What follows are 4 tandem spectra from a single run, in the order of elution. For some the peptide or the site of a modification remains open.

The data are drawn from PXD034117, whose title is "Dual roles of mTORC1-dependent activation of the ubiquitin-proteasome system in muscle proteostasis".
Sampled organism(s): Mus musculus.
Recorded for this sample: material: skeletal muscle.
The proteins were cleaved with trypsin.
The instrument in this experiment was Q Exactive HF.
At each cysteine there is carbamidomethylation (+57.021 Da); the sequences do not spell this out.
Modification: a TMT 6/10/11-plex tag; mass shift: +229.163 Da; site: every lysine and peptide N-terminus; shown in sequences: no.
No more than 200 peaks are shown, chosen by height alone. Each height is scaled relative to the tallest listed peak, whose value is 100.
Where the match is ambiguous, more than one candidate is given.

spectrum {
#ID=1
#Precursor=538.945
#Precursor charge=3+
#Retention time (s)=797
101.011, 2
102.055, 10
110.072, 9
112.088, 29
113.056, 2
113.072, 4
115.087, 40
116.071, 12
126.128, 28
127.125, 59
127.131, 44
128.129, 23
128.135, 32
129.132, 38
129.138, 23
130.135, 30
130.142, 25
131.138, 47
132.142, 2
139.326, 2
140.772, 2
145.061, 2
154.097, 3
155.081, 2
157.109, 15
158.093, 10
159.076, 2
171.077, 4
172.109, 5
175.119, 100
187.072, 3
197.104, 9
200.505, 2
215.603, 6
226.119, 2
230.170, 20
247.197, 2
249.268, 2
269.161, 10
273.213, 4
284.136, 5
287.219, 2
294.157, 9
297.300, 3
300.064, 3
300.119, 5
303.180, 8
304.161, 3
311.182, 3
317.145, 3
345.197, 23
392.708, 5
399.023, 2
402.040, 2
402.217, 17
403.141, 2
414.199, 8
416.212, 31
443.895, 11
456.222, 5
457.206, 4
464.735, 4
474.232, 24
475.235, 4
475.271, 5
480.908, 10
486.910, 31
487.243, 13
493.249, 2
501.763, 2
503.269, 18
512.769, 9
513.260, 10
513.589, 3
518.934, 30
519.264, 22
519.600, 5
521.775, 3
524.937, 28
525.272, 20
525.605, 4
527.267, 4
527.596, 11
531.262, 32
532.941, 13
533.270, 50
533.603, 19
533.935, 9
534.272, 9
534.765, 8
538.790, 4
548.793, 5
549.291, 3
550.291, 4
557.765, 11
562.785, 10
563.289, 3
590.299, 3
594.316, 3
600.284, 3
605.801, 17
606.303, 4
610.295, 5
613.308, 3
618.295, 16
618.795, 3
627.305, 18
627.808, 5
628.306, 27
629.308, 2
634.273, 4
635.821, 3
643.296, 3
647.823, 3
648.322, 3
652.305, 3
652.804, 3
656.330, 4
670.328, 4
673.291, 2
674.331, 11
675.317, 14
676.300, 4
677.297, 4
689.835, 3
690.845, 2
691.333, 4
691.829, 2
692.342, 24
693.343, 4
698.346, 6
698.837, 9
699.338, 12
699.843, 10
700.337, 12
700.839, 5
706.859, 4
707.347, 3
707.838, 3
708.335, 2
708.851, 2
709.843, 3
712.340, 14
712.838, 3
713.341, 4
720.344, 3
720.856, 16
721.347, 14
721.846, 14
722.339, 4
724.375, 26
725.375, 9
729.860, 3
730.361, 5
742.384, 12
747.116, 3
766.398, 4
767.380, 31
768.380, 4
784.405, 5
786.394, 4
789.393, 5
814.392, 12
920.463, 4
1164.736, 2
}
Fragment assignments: y(1) +R = 175.12; y(2) +E = 304.16; y(4) +P(ox)G = 474.23; y(7) +PGR = 784.41; y(7)²⁺ = 392.71; y(12)²⁺ = 635.82; b(1) +D = 345.20; b(2) +G = 402.22; b(3) +E = 531.26; b(4) +S = 618.30; b(5) +G = 675.32; b(6)²⁺ +R = 416.21; b(7)²⁺ +P = 464.74; b(8)²⁺ +G = 493.25; b(11)²⁺ +RP(ox)G = 656.33; b(12)²⁺ +E = 720.86; y(1)-H2O = 157.11; y(1)-NH3 = 158.09; y(4)-H2O = 456.22; y(4)-NH3 = 457.21; y(5)-NH3 = 613.31; y(6)-NH3 = 670.33; y(7)-H2O = 766.40; y(7)-NH3 = 767.38; y(12)-NH3²⁺ = 627.31; b(4)-H2O = 600.28; b(6)-NH3 = 814.39; b(9)-NH3²⁺ = 562.79; b(11)-NH3²⁺ = 647.82; b(12)-NH3²⁺ = 712.34; a(3) = 503.27; a(4) = 590.30; prec-H2O³⁺ = 532.94; prec-NH3³⁺ = 533.27; internal SG = 145.06; internal PG = 155.08; internal GE-CO = 159.08; internal P(ox)G = 171.08; internal GE = 187.07; internal P(ox)GE = 300.12; internal GRP = 311.18; internal PGRP(ox)GE = 610.30; immonium E = 102.06; immonium R-NH3 = 112.09; cleaved tag = 230.17; reporter ion = 126.13; reporter ion = 127.13; reporter ion = 127.13; reporter ion = 128.13; reporter ion = 128.14; reporter ion = 129.13; reporter ion = 129.14; reporter ion = 130.14; reporter ion = 130.14; reporter ion = 131.14; reporter ion 13C = 132.14; y(4) 13C = 475.24; prec-NH3³⁺ 13C = 533.60; prec-NH3³⁺ 13C2 = 533.94; prec-NH3³⁺ 13C3 = 534.27; b(9)-NH3²⁺ 13C = 563.29; y(12)-NH3²⁺ 13C = 627.81; b(11)-NH3²⁺ 13C = 648.32; b(12)-NH3²⁺ 13C = 712.84; b(12)-NH3²⁺ 13C2 = 713.34; y(7)-NH3 13C = 768.38
Hits:
#1 DGESGRPGRP(ox)GER - 0.75

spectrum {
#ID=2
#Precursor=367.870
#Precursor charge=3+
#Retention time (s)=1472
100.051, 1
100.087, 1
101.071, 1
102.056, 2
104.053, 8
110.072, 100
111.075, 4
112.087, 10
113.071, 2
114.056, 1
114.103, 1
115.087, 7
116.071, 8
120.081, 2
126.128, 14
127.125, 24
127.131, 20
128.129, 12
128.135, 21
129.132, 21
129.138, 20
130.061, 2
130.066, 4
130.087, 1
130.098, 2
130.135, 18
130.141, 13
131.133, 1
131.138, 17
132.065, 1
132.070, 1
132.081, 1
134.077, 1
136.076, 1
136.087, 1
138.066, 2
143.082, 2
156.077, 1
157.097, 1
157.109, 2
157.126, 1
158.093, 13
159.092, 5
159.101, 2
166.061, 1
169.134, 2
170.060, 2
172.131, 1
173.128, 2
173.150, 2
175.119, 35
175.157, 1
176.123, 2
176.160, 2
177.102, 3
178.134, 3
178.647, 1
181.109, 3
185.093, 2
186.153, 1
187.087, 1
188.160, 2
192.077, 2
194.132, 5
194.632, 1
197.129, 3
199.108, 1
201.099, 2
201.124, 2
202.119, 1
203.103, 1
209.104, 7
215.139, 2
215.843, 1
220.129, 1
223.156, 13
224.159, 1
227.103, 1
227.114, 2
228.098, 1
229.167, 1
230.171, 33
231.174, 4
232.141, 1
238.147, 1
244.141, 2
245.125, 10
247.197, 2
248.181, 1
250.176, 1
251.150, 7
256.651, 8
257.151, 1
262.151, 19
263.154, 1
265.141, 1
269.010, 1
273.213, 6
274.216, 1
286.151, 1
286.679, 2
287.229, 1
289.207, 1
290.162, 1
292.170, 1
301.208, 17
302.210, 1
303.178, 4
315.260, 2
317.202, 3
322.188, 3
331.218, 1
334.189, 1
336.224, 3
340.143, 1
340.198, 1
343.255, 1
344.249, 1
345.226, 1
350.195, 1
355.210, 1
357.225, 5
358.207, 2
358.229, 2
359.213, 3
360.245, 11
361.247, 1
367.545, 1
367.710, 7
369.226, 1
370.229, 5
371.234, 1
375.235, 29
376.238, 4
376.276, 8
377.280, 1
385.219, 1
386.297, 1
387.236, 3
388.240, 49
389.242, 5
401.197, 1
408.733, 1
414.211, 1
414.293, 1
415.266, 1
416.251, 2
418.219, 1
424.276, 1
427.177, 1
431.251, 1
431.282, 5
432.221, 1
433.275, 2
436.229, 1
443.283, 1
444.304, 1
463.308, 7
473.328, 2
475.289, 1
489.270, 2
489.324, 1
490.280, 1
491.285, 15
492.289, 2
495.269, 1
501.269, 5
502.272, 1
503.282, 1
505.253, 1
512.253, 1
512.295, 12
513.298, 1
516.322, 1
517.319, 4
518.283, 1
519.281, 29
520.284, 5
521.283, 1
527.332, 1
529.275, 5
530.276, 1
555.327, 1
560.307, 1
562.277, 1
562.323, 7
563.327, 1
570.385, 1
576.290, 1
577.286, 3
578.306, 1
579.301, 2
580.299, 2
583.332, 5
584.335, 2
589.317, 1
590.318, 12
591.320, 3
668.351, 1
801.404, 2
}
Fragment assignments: y(1) +R = 175.12; y(2) +S = 262.15; y(3) +I = 375.24; y(4) +H = 512.30; y(4)²⁺ = 256.65; y(5) +A = 583.33; y(5)²⁺ = 292.17; y(7) +SM = 801.40; b(1) +A = 301.21; b(2) +S = 388.24; b(3) +M = 519.28; b(4) +A = 590.32; y(1)-H2O = 157.11; y(1)-NH3 = 158.09; y(2)-H2O = 244.14; y(2)-NH3 = 245.13; y(3)-H2O = 357.23; y(3)-NH3 = 358.21; y(4)-NH3 = 495.27; b(2)-H2O = 370.23; b(3)-H2O = 501.27; a(1) = 273.21; a(2) = 360.25; a(3) = 491.29; a(4) = 562.32; internal IS-CO = 173.13; internal AH-CO = 181.11; internal IS = 201.12; internal AH = 209.10; internal HI-CO = 223.16; internal HI = 251.15; internal AHI = 322.19; internal MAH = 340.14; internal SMAH = 427.18; immonium M = 104.05; immonium H = 110.07; immonium R-NH3 = 112.09; cleaved tag = 230.17; reporter ion = 126.13; reporter ion = 127.13; reporter ion = 127.13; reporter ion = 128.13; reporter ion = 128.14; reporter ion = 129.13; reporter ion = 129.14; reporter ion = 130.14; reporter ion = 130.14; reporter ion = 131.13; reporter ion = 131.14; immonium H 13C = 111.08; y(1) 13C = 176.12; internal HI-CO 13C = 224.16; cleaved tag 13C = 231.17; y(4)²⁺ 13C = 257.15; y(2) 13C = 263.15; a(1) 13C = 274.22; b(1) 13C = 302.21; y(3)-H2O 13C = 358.23; a(2) 13C = 361.25; b(2)-H2O 13C = 371.23; y(3) 13C = 376.24; b(2) 13C = 389.24; a(3) 13C = 492.29; b(3)-H2O 13C = 502.27; y(4) 13C = 513.30; b(3) 13C = 520.28; b(3) 13C2 = 521.28; a(4) 13C = 563.33; y(5) 13C = 584.34; b(4) 13C = 591.32
Hits:
#1 ASMAHISR - 0.90
Share of listed intensity explained: 77%
Protein match: Obscurin (Obscn, A2AAJ9)
Location: 8343-8350
Protein's organism: Mus musculus
Residues whose order the peaks leave open: none

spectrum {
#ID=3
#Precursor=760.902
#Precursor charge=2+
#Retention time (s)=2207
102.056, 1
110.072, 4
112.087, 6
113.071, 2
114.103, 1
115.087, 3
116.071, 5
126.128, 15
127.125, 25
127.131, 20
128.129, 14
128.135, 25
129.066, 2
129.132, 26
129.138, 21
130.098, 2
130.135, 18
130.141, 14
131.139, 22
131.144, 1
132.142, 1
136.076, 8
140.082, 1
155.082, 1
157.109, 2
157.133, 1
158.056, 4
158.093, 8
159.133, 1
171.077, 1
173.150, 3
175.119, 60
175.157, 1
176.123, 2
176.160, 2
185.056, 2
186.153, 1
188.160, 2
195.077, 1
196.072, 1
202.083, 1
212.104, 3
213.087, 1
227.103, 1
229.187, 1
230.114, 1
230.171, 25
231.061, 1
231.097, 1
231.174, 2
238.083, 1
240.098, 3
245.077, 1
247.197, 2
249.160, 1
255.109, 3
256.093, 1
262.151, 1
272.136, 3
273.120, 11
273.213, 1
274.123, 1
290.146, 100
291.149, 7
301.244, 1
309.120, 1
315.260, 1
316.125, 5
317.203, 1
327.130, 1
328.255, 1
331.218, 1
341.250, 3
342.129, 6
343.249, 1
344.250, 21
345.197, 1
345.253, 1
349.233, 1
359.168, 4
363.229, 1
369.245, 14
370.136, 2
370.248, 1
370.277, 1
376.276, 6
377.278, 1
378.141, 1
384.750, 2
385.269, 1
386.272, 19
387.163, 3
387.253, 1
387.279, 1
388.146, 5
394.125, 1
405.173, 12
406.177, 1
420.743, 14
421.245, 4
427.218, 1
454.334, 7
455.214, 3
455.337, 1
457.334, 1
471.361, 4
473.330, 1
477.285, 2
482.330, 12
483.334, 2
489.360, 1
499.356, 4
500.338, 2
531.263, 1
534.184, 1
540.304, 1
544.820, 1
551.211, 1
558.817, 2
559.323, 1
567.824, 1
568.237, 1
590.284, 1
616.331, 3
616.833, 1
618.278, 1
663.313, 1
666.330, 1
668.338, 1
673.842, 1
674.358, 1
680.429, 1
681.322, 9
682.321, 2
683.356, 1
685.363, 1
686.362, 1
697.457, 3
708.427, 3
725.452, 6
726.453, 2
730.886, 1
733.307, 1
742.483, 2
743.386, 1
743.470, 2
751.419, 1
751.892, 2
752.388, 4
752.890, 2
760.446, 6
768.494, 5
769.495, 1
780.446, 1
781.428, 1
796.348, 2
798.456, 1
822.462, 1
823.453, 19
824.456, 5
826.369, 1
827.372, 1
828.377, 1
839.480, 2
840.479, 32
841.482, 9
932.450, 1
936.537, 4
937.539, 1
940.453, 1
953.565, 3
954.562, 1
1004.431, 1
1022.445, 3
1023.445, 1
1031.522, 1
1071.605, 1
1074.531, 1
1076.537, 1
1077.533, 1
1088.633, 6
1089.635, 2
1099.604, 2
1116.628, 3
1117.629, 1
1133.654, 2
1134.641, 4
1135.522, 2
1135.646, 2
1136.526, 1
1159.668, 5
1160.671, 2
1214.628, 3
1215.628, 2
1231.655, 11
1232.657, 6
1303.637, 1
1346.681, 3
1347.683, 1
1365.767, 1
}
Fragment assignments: y(1) +R = 175.12; y(2) +D = 290.15; y(3) +N(deam) = 405.17; y(4) +Y = 568.24; y(5) +L = 681.32; y(6) +D = 796.35; y(8) +PE = 1022.45; y(9) +L = 1135.52; b(1) +R = 386.27; b(2) +L = 499.36; b(4) +PE = 725.45; b(5) +D = 840.48; b(5)²⁺ = 420.74; b(6) +L = 953.57; b(6)²⁺ = 477.29; b(7) +Y = 1116.63; b(7)²⁺ = 558.82; b(8) +N(deam) = 1231.66; b(8)²⁺ = 616.33; b(9) +D = 1346.68; b(9)²⁺ = 673.84; y(1)-H2O = 157.11; y(1)-NH3 = 158.09; y(2)-H2O = 272.14; y(2)-NH3 = 273.12; y(3)-H2O = 387.16; y(3)-NH3 = 388.15; y(4)-NH3 = 551.21; y(5)-H2O = 663.31; y(8)-H2O = 1004.43; b(2)-NH3 = 482.33; b(4)-NH3 = 708.43; b(5)-H2O = 822.46; b(5)-NH3 = 823.45; b(6)-NH3 = 936.54; b(7)-NH3 = 1099.60; b(8)-NH3 = 1214.63; a(2) = 471.36; a(4) = 697.46; a(7) = 1088.63; prec-H2O²⁺ = 751.89; prec-NH3²⁺ = 752.39; internal PE = 227.10; internal N(deam)D = 231.06; internal ED = 245.08; internal PED = 342.13; internal YN(deam)D = 394.13; internal LPED = 455.21; internal PEDLY = 618.28; internal PEDLYN(deam) = 733.31; immonium E = 102.06; immonium R-NH3 = 112.09; immonium Y = 136.08; cleaved tag = 230.17; reporter ion = 126.13; reporter ion = 127.13; reporter ion = 127.13; reporter ion = 128.13; reporter ion = 128.14; reporter ion = 129.13; reporter ion = 129.14; reporter ion = 130.14; reporter ion = 130.14; reporter ion = 131.14; reporter ion = 131.14; reporter ion 13C = 132.14; y(1) 13C = 176.12; cleaved tag 13C = 231.17; y(2)-NH3 13C = 274.12; y(2) 13C = 291.15; b(1) 13C = 387.28; y(3) 13C = 406.18; b(5)²⁺ 13C = 421.25; b(2)-NH3 13C = 483.33; b(7)²⁺ 13C = 559.32; b(8)²⁺ 13C = 616.83; y(5) 13C = 682.32; b(4) 13C = 726.45; prec-NH3²⁺ 13C = 752.89; b(5)-NH3 13C = 824.46; b(5) 13C = 841.48; b(6)-NH3 13C = 937.54; b(6) 13C = 954.56; y(8) 13C = 1023.45; a(7) 13C = 1089.64; b(7) 13C = 1117.63; y(9) 13C = 1136.53; b(8)-NH3 13C = 1215.63; b(8) 13C = 1232.66; b(9) 13C = 1347.68
Hits:
#1 RLPEDLYN(deam)DR - 0.99
Share of listed intensity explained: 76%
Protein match: Cytochrome b-c1 complex subunit 7 (Uqcrb, Q9D855)
Location: 50-59
Protein's organism: Mus musculus
Residues whose order the peaks leave open: P3-E4

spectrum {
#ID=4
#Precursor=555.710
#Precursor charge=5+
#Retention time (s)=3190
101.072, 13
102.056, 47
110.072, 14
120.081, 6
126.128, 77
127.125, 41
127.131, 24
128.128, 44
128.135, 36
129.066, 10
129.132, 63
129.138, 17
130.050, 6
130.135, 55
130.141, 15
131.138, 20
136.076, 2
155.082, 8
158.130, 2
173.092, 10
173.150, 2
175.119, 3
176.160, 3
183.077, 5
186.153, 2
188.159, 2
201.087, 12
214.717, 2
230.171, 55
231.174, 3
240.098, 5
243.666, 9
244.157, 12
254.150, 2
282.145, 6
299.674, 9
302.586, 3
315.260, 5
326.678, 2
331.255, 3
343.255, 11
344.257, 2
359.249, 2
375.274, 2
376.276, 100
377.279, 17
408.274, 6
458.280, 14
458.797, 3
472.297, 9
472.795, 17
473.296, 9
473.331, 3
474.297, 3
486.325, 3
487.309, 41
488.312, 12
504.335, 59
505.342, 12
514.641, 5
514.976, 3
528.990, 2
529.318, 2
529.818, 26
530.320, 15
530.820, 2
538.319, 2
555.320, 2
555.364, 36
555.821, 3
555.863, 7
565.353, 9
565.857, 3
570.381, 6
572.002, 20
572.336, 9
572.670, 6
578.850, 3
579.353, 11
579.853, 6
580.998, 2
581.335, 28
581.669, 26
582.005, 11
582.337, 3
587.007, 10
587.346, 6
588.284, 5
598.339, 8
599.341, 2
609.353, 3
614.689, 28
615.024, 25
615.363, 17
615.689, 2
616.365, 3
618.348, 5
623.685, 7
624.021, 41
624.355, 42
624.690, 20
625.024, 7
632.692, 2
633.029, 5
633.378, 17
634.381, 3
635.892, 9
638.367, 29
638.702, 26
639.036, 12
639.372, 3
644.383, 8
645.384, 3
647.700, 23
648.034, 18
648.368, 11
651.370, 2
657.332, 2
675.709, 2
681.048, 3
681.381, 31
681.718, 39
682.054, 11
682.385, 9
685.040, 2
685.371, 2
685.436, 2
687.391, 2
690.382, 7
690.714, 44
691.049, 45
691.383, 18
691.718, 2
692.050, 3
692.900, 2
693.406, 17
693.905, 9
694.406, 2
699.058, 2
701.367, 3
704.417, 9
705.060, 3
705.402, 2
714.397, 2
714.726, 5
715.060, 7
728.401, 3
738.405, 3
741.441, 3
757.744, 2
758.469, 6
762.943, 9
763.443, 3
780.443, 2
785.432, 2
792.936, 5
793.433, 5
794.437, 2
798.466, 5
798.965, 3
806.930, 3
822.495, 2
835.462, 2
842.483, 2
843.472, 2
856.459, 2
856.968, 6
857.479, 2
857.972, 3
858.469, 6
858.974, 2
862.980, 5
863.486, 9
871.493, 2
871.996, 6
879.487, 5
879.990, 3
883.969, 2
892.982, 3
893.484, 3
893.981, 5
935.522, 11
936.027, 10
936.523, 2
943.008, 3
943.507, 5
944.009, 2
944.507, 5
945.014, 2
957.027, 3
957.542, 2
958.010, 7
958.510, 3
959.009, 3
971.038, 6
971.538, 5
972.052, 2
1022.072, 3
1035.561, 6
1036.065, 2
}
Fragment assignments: y(1) +K = 376.28; y(2) +Q = 504.34; y(3) +E = 633.38; y(4) +A = 704.42; y(13)²⁺ = 858.47; b(1) +L = 343.26; b(2) +D = 458.28; b(3)²⁺ +K = 408.27; b(4)²⁺ +E = 472.80; b(5)²⁺ +N = 529.82; b(6)²⁺ +V = 579.35; b(7)²⁺ +L = 635.89; b(8)²⁺ +D = 693.41; b(9)³⁺ +R = 514.64; b(10)³⁺ +A = 538.32; b(11)²⁺ +E = 871.49; b(11)³⁺ = 581.34; b(12)²⁺ +Q = 935.52; b(12)³⁺ = 624.02; b(13)²⁺ +A = 971.04; b(13)³⁺ = 647.70; b(14)²⁺ +E = 1035.56; b(14)³⁺ = 690.71; b(15)³⁺ +A = 714.40; y(1)-NH3 = 359.25; y(2)-H2O = 486.33; y(2)-NH3 = 487.31; y(2)-NH3²⁺ = 244.16; y(3)-H2O = 615.36; y(4)-NH3 = 687.39; b(9)-NH3²⁺ = 762.94; b(10)-NH3²⁺ = 798.47; b(11)-NH3²⁺ = 862.98; a(1) = 315.26; internal AE-CO = 173.09; internal AE-H2O = 183.08; internal AE = 201.09; internal DK = 473.30; immonium Q = 101.07; immonium E = 102.06; cleaved tag = 230.17; reporter ion = 126.13; reporter ion = 127.13; reporter ion = 127.13; reporter ion = 128.13; reporter ion = 128.14; reporter ion = 129.13; reporter ion = 129.14; reporter ion = 130.14; reporter ion = 130.14; reporter ion = 131.14; cleaved tag 13C = 231.17; b(1) 13C = 344.26; y(1) 13C = 377.28; internal DK 13C = 474.30; y(2)-NH3 13C = 488.31; y(2) 13C = 505.34; b(9)³⁺ 13C = 514.98; b(5)²⁺ 13C = 530.32; b(5)²⁺ 13C2 = 530.82; b(6)²⁺ 13C = 579.85; b(11)³⁺ 13C = 581.67; b(11)³⁺ 13C2 = 582.01; b(11)³⁺ 13C3 = 582.34; y(3)-H2O 13C = 616.37; b(12)³⁺ 13C = 624.36; b(12)³⁺ 13C2 = 624.69; b(12)³⁺ 13C3 = 625.02; y(3) 13C = 634.38; b(13)³⁺ 13C = 648.03; b(13)³⁺ 13C2 = 648.37; b(14)³⁺ 13C = 691.05; b(14)³⁺ 13C2 = 691.38; b(14)³⁺ 13C3 = 691.72; b(8)²⁺ 13C = 693.91; b(8)²⁺ 13C2 = 694.41; b(15)³⁺ 13C = 714.73; b(15)³⁺ 13C2 = 715.06; b(9)-NH3²⁺ 13C = 763.44; b(10)-NH3²⁺ 13C = 798.97; y(13)²⁺ 13C = 858.97; b(11)-NH3²⁺ 13C = 863.49; b(11)²⁺ 13C = 872.00; b(12)²⁺ 13C = 936.03; b(12)²⁺ 13C2 = 936.52; b(13)²⁺ 13C = 971.54; b(14)²⁺ 13C = 1036.07
Hits:
#1 LDKENVLDRAEQAEAEQK with an M+1 precursor - 0.85
Share of listed intensity explained: 69%
Protein match: Tropomyosin alpha-3 chain (Tpm3, P21107)
Location: 14-31
Protein's organism: Mus musculus
Residues whose order the peaks leave open: none